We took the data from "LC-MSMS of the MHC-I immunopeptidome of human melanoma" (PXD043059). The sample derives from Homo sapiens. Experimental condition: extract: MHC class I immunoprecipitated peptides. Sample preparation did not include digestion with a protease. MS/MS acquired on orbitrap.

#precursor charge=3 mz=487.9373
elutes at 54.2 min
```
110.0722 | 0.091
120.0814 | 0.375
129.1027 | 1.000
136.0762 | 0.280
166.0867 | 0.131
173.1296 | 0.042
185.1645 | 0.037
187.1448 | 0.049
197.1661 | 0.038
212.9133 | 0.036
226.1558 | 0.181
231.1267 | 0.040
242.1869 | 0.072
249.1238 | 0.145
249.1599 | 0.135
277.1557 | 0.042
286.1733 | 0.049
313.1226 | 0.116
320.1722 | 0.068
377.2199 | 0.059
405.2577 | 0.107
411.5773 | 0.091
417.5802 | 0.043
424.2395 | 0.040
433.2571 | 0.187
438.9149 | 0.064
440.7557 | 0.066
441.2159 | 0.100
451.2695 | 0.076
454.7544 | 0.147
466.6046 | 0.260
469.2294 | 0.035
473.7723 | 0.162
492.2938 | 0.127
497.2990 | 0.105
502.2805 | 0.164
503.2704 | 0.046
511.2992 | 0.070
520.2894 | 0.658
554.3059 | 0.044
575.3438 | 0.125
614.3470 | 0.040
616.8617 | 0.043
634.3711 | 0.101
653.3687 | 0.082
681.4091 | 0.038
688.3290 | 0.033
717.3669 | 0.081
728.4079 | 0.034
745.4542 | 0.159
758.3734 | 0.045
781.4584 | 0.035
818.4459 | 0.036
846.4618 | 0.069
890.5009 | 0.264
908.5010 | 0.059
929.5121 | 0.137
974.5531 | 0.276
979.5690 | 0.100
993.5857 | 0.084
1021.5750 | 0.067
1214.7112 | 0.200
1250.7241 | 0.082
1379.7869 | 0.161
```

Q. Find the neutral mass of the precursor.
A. That works out to 1460.790 Da: (m/z − 1.00728) × 3.

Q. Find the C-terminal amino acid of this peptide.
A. It is phenylalanine (F).

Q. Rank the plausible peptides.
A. RYLSPKYIKM(+15.99)F - confident, 99%

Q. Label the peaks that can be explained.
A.
- y1, 166.0867
- y2, 313.1226
- y3, 441.2159
- y4, 554.3059
- y5, 717.3669
- b2, 320.1722
- b3, 433.2571
- b4, 520.2894
- b7, 908.5010
- b7^2+, 454.7544
- b8^2+, 511.2992
- b9^2+, 575.3438
- y2-CH4SO, 249.1238
- y3-CH4SO, 377.2199
- y5-CH4SO, 653.3687
- y6-CH4SO, 781.4584
- b4-H2O, 502.2805
- b6-NH3, 728.4079
- a3, 405.2577
- a4, 492.2938
- precursor-CH4SO^3+, 466.6046
- Imm-F, 120.0814
- Imm-Y, 136.0762

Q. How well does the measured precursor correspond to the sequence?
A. Theory gives m/z 487.9356; the error is then +3.5 ppm.

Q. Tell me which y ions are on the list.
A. y1, y2, y3, y4 and y5.

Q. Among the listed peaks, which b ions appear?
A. b2, b3, b4, b7, b8 and b9.